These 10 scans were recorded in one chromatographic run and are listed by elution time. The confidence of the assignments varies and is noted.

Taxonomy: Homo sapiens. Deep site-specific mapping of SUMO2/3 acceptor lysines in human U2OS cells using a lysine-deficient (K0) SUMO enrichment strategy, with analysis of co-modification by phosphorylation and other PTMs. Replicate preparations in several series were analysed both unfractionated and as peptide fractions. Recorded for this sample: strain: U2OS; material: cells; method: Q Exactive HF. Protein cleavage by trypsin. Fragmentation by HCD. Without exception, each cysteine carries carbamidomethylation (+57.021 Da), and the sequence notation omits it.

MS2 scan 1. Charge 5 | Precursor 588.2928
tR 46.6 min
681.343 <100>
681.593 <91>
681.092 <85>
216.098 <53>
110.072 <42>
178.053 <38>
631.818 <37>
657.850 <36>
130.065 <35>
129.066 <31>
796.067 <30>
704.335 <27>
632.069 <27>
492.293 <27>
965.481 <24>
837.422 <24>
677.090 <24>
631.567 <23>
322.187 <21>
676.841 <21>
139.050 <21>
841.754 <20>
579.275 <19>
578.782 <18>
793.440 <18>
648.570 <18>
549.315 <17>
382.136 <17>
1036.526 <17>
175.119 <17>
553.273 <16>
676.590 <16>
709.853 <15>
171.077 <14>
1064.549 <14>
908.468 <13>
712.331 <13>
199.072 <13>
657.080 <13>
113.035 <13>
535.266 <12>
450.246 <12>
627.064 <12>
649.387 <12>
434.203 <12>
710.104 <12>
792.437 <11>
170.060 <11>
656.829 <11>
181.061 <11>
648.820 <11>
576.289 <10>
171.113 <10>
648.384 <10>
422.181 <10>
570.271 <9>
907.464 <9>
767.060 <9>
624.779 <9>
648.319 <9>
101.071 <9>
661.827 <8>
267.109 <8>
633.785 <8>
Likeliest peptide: TNPTHSATRPQQTSDLHVQGNSSGIFR with an M+1 precursor
Confidence in the match: 65%
Alternatives: TNPTHSATRPQQ(deam)TSDLHVQGNSSGIFR - 10%; TNPTHSATRPQ(deam)QTSDLHVQGNSSGIFR - 10%
Source protein: Holliday junction recognition protein (HJURP, Q8NCD3)
Ions assigned for the leading candidate:
175.119 y1
322.187 y2
492.293 y4
837.422 y8
965.481 y9
1064.549 y10
657.850 y12²⁺
767.060 y21³⁺
796.067 y22³⁺
841.754 y23³⁺
216.098 b2
199.072 b2-NH3
101.071 Q immonium
110.072 H immonium

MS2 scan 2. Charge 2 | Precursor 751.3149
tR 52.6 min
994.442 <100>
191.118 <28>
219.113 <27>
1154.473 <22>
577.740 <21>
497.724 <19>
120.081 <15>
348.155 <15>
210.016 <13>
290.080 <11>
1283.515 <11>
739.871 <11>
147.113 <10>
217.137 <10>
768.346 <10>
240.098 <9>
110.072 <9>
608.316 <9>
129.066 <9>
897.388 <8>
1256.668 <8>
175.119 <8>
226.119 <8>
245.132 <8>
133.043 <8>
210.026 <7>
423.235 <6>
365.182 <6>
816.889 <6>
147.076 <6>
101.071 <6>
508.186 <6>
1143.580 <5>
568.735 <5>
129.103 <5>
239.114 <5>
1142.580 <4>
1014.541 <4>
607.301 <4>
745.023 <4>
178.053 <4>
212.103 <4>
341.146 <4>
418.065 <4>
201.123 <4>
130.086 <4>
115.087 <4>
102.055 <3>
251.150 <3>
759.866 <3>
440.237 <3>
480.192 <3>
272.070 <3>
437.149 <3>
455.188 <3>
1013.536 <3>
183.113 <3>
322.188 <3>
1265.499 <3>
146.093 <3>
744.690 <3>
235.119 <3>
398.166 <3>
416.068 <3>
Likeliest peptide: AFECPECGQTFR
Confidence in the match: 99%
Elemental formula: C63H92N18O21S2
Mass error: +1.8 ppm
Matched intensity: 63%
Bond coverage: 9 of 11
Source protein: Zinc finger protein 707 (ZNF707, Q96C28)
Residues the ladder does not order: A1-F2, G8-Q9
Ions assigned:
175.119 y1
322.188 y2
423.235 y3
608.316 y5
768.346 y6
897.388 y7
994.442 y8
497.724 y8²⁺
1154.473 y9
577.740 y9²⁺
1283.515 y10
219.113 b2
348.155 b3
508.186 b4
568.735 y9-H2O²⁺
1265.499 y10-H2O
191.118 a2
480.192 a4
272.070 int EC-H2O
290.080 int EC
437.149 int FEC
101.071 Q immonium
102.055 E immonium
120.081 F immonium
133.043 C(cam) immonium

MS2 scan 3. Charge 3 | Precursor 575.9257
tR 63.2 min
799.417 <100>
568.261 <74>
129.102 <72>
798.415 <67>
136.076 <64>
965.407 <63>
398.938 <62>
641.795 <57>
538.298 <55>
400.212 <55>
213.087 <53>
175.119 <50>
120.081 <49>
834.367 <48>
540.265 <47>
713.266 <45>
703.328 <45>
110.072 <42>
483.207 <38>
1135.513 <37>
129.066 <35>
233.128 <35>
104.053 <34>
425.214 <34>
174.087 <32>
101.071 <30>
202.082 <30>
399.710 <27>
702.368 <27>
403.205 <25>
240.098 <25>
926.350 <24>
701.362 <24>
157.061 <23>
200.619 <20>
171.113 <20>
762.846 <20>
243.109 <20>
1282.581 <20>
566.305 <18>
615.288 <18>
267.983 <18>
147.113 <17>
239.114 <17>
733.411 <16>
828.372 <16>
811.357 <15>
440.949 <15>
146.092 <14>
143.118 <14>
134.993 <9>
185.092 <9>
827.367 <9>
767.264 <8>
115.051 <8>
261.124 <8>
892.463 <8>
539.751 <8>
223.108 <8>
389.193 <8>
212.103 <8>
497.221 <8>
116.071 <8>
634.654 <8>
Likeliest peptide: NSNQFGIMMYHNNR
Confidence in the match: 99%
Elemental formula: C72H108N24O22S2
Mass error: +2.4 ppm
Matched intensity: 45%
Bond coverage: 10 of 13
Source protein: MORC family CW-type zinc finger protein 4 (MORC4, Q8TE76)
Residues the ladder does not order: N1-S2, N3-Q4
Ions assigned:
175.119 y1
403.205 y3
540.265 y4
703.328 y5
834.367 y6
965.407 y7
483.207 y7²⁺
539.751 y8²⁺
1135.513 y9
568.261 y9²⁺
1282.581 y10
641.795 y10²⁺
762.846 y12²⁺
202.082 b2
174.087 a2
143.118 int GI-CO
171.113 int GI
243.109 int NQ
101.071 Q immonium
104.053 M immonium
110.072 H immonium
120.081 F immonium
136.076 Y immonium

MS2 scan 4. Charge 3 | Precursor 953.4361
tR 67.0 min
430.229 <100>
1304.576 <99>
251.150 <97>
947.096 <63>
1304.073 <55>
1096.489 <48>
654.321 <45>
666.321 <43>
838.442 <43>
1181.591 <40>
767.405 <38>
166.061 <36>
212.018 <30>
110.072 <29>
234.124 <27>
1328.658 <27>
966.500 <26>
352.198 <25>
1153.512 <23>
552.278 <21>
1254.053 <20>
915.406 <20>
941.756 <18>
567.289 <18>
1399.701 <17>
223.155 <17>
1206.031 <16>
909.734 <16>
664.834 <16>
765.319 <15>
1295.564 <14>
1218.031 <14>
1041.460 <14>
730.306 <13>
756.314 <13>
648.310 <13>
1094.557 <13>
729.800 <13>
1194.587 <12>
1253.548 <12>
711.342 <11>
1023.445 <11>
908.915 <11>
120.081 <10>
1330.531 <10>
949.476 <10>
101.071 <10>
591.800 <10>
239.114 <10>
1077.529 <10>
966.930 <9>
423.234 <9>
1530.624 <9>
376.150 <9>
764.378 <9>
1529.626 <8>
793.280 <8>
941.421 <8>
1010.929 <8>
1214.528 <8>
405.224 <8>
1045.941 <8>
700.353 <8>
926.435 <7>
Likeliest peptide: IHTAENPYDCEQAFSQQAISHPGEK with an M+1 precursor
Confidence in the match: 90%
Elemental formula: C122H181N35O43S
Matched intensity: 87%
Bond coverage: 19 of 24
Source protein: Zinc finger protein 90 homolog (ZFP90, Q8TF47)
Residues the ladder does not order: P7-Y8, C10-E11, P22-K25
Ions assigned:
430.229 y4
567.289 y5
654.321 y6
767.405 y7
838.442 y8
966.500 y9
1094.557 y10
1181.591 y11
1328.658 y12
664.834 y12²⁺
1399.701 y13
700.353 y13²⁺
764.378 y14²⁺
908.915 y16²⁺
1096.489 y19²⁺
1153.512 y20²⁺
1218.031 y21²⁺
1253.548 y22²⁺
1304.073 y23²⁺
915.406 y24³⁺
251.150 b2
352.198 b3
423.234 b4
552.278 b5
666.321 b6
926.435 b8
1041.460 b9
1330.531 b11
729.800 b12²⁺
1529.626 b13
765.319 b13²⁺
1045.941 b18²⁺
1214.528 b21²⁺
949.476 y9-NH3
1077.529 y10-NH3
1295.564 y23-NH3²⁺
405.224 b4-H2O
648.310 b6-H2O
1023.445 b9-H2O
756.314 b13-H2O²⁺
1206.031 b21-NH3²⁺
1254.053 b22-H2O²⁺
223.155 a2
947.096 precursor-H2O³⁺
239.114 int HT
376.150 int PYD
793.280 int PYDCEQ
101.071 Q immonium
110.072 H immonium
120.081 F immonium
730.306 b12²⁺ M+1
1304.576 y23²⁺ M+1
1530.624 b13 M+1

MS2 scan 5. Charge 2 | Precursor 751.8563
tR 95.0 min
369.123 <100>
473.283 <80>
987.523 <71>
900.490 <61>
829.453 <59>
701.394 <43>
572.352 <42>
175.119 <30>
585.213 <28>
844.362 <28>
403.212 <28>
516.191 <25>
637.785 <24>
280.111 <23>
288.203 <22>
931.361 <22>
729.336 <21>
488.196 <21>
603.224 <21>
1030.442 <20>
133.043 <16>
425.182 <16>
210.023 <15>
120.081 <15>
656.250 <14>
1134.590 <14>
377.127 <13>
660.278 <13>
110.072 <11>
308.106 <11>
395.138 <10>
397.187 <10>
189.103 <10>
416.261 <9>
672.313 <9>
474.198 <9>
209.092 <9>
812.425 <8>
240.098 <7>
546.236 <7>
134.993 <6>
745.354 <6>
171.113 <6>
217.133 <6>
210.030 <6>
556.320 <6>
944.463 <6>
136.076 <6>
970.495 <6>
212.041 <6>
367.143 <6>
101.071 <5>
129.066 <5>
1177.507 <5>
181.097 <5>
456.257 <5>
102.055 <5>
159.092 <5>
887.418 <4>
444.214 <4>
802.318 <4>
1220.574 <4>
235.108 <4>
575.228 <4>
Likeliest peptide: (pyro)-QPCFSAQEVGQLR
Confidence in the match: 99%
Elemental formula: C64H99N19O21S
Mass error: -0.2 ppm
Matched intensity: 72%
Bond coverage: 11 of 12
Source protein: Jerky protein homolog (JRK, O75564)
Residues the ladder does not order: Q1-P2
Ions assigned:
175.119 y1
288.203 y2
416.261 y3
473.283 y4
572.352 y5
701.394 y6
829.453 y7
900.490 y8
987.523 y9
1134.590 y10
209.092 b2
369.123 b3
516.191 b4
603.224 b5
802.318 b7
931.361 b8
456.257 y4-NH3
812.425 y7-NH3
970.495 y9-NH3
585.213 b5-H2O
656.250 b6-H2O
181.097 a2
488.196 a4
575.228 a5
235.108 int FS
280.111 int CF-CO
308.106 int CF
377.127 int CFS-H2O
395.138 int CFS
101.071 Q immonium
102.055 E immonium
120.081 F immonium
133.043 C(cam) immonium

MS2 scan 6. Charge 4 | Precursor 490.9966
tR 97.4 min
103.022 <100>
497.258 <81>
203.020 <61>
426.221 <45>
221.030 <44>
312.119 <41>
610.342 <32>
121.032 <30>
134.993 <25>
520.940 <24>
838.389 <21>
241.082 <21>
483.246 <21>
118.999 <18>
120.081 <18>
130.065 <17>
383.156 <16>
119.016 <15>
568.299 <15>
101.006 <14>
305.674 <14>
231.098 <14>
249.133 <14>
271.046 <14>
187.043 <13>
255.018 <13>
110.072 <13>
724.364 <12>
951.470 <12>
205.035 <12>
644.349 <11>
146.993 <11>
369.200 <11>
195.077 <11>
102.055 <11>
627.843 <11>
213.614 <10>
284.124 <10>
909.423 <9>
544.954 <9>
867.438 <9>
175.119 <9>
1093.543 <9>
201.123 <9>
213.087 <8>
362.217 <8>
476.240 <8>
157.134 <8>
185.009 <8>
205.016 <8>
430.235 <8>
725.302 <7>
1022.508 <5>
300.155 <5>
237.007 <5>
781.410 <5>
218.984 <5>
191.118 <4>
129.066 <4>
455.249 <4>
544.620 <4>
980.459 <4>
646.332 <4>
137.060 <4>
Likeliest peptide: EEAALCHQLGELLAGHGR
Confidence in the match: 99%
Elemental formula: C82H133N27O27S
Mass error: -0.6 ppm
Matched intensity: 42%
Bond coverage: 12 of 17
Source protein: Tonsoku-like protein (TONSL, Q96HA7)
Residues the ladder does not order: H7-L9, G10-E11, H16-G17
Ions assigned:
175.119 y1
369.200 y3
426.221 y4
213.614 y4²⁺
497.258 y5
249.133 y5²⁺
610.342 y6
305.674 y6²⁺
362.217 y7²⁺
455.249 y9²⁺
644.349 y12²⁺
724.364 y13²⁺
483.246 y13³⁺
520.940 y14³⁺
544.620 y15³⁺
568.299 y16³⁺
241.082 b2-H2O
312.119 b3-H2O
383.156 b4-H2O
102.055 a1
231.098 a2
129.066 int AG
300.155 int LGE
110.072 H immonium

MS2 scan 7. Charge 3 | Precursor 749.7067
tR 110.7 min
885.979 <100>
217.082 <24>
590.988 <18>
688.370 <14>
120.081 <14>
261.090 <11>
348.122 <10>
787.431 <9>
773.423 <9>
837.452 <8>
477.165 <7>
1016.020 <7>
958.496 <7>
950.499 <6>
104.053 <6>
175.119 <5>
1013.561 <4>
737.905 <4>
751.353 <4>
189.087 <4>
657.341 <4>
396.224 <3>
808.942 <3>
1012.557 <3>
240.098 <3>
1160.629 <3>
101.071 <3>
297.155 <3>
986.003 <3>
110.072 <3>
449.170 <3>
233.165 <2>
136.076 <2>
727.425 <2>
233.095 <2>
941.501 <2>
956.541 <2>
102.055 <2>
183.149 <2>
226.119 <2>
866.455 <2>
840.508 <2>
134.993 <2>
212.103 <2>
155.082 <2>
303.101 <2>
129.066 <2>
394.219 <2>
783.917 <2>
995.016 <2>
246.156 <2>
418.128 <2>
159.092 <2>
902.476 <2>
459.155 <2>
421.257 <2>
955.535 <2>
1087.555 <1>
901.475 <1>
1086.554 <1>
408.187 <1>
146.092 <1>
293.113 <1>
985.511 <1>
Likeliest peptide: SEMEPGAAVPALRLESAFSER
Confidence in the match: 90%
Elemental formula: C96H155N27O33S
Mass error: -0.8 ppm
Matched intensity: 71%
Bond coverage: 9 of 20
Source protein: Structure-specific endonuclease subunit SLX4 (SLX4, Q8IY92)
Residues the ladder does not order: S1-E2, P10-E20
Ions assigned:
175.119 y1
688.370 y12²⁺
737.905 y13²⁺
773.423 y14²⁺
808.942 y15²⁺
837.452 y16²⁺
885.979 y17²⁺
950.499 y18²⁺
1016.020 y19²⁺
217.082 b2
348.122 b3
477.165 b4
941.501 y18-H2O²⁺
459.155 b4-H2O
189.087 a2
449.170 a4
101.071 int GA-CO
129.066 int GA
155.082 int PG
226.119 int PGA
233.095 int EM-CO
261.090 int EM
297.155 int PGAA
396.224 int PGAAV
102.055 E immonium
104.053 M immonium
120.081 F immonium

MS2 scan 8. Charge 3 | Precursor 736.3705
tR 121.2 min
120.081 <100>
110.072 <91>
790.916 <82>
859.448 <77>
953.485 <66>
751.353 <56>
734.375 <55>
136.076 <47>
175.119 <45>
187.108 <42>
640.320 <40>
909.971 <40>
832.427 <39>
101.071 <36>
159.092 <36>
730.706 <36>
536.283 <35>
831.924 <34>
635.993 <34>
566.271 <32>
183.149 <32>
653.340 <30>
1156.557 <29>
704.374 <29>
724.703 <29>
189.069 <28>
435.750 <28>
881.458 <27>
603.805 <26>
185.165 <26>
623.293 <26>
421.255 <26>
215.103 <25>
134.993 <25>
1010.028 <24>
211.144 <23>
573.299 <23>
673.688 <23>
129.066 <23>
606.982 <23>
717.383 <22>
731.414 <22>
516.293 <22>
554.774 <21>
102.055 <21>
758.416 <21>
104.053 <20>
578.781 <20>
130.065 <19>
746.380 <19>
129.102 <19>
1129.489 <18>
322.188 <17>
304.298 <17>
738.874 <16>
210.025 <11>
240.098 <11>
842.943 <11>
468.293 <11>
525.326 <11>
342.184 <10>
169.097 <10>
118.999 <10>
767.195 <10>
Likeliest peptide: GMLSTHLTSMFEYLAPPRR
Confidence in the match: 90%
Elemental formula: C98H155N27O27S2
Mass error: -5.9 ppm
Matched intensity: 41%
Bond coverage: 8 of 18
Source protein: Cyclin-dependent kinase 9 (CDK9, P50750)
Residues the ladder does not order: G1-M2, T8-A15, P16-R18
Ions assigned:
175.119 y1
525.326 y4
734.375 y12²⁺
790.916 y13²⁺
859.448 y14²⁺
909.971 y15²⁺
953.485 y16²⁺
635.993 y16³⁺
1010.028 y17²⁺
673.688 y17³⁺
189.069 b2
730.706 precursor-NH3³⁺
102.055 E immonium
104.053 M immonium
110.072 H immonium
120.081 F immonium
136.076 Y immonium

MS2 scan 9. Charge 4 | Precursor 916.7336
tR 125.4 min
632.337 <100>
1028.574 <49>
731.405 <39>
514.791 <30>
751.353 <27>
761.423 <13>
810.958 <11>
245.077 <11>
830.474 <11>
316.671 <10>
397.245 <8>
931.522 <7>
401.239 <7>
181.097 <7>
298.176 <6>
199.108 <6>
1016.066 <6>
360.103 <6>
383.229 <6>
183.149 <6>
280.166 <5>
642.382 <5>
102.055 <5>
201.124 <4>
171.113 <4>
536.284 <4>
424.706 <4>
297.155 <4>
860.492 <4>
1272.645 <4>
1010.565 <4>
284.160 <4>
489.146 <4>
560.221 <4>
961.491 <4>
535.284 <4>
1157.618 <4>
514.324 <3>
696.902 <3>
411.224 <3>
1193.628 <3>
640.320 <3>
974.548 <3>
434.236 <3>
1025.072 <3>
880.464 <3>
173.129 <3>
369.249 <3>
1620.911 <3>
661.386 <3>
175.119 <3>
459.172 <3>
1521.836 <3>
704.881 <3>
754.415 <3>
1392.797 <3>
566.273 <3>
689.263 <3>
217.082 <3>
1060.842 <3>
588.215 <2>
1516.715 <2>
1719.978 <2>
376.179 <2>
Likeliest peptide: ISTVIQPLRQNAAEVVDLTVDEDEPTVVPTTSAR
Confidence in the match: 99%
Elemental formula: C157H263N43O57
Mass error: +1.4 ppm
Matched intensity: 83%
Bond coverage: 22 of 33
Source protein: E3 ubiquitin-protein ligase Arkadia (RNF111, Q6ZNA4)
Residues the ladder does not order: I1-S2, T3-V4, P7-A12, D17-L18, D21-E22, T31-A33
Ions assigned:
175.119 y1
434.236 y4
535.284 y5
632.337 y6
316.671 y6²⁺
731.405 y7
830.474 y8
931.522 y9
1028.574 y10
514.791 y10²⁺
1157.618 y11
1272.645 y12
1516.715 y14
201.124 b2
401.239 b4
514.324 b5
642.382 b6
661.386 b12²⁺
1392.797 b13
696.902 b13²⁺
1521.836 b14
761.423 b14²⁺
1620.911 b15
810.958 b15²⁺
1719.978 b16
860.492 b16²⁺
974.548 b18²⁺
1025.072 b19²⁺
1010.565 y10-H2O
284.160 b3-H2O
383.229 b4-H2O
1016.066 b19-H2O²⁺
173.129 a2
171.113 int PT-CO
181.097 int PT-H2O
199.108 int PT
217.082 int DE-CO
245.077 int DE
280.166 int PTV-H2O
298.176 int PTV
360.103 int DED
397.245 int PTVV
459.172 int VDED
489.146 int DEDE
102.055 E immonium

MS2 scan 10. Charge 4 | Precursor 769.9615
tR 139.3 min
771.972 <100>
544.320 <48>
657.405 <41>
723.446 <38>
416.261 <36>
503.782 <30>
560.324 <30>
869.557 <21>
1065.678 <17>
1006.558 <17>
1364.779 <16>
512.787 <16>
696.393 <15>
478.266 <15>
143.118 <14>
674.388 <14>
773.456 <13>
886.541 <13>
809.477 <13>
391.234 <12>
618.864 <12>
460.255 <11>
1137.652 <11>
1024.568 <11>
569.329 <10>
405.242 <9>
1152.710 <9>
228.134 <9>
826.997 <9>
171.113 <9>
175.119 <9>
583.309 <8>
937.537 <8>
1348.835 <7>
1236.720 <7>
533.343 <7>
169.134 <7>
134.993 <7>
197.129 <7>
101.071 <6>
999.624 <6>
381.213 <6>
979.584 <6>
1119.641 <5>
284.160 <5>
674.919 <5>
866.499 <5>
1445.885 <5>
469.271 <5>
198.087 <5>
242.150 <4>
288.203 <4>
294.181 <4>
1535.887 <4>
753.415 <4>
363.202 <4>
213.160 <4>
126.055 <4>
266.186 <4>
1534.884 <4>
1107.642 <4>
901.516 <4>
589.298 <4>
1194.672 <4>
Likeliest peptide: AVPPSTTVLLQSLVQPPPVSPVVLIQGAIR
Confidence in the match: 99%
Elemental formula: C142H242N36O39
Mass error: +3.5 ppm
Matched intensity: 62%
Bond coverage: 17 of 29
Source protein: Cyclic AMP-dependent transcription factor ATF-6 beta (ATF6B, Q99941)
Residues the ladder does not order: A1-V2, P3-V8, L13-Q15, P18-V19, P21-V22, V23-L24, G27-A28
Ions assigned:
175.119 y1
288.203 y2
416.261 y4
544.320 y5
657.405 y6
869.557 y8
1065.678 y10
533.343 y10²⁺
1152.710 y11
1348.835 y13
674.919 y13²⁺
1445.885 y14
723.446 y14²⁺
771.972 y15²⁺
171.113 b2
753.415 b8
866.499 b9
979.584 b10
1107.642 b11
1194.672 b12
1534.884 b15
826.997 y16-H2O²⁺
143.118 a2
169.134 int VP-CO
197.129 int VP
213.160 int VL
228.134 int VQ
242.150 int LQ
284.160 int PVS
294.181 int VPP
381.213 int VPPS
391.234 int PPPV
478.266 int PPPVS
583.309 int PPSTTV
101.071 Q immonium
1535.887 b15 M+1